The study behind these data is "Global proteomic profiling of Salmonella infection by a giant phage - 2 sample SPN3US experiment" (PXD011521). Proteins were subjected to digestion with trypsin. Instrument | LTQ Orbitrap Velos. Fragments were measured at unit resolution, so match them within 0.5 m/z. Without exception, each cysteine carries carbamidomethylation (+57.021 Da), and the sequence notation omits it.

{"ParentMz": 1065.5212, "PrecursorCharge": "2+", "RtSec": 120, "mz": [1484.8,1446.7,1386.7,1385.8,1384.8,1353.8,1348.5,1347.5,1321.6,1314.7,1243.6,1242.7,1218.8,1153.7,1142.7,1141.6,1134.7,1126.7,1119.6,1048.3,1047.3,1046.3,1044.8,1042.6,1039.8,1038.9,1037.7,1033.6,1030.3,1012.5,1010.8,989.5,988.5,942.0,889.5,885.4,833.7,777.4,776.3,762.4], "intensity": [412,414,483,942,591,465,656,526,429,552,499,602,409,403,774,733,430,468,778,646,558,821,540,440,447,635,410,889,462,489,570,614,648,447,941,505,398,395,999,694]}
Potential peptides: unidentified
Measured neutral mass: 2129.028 Da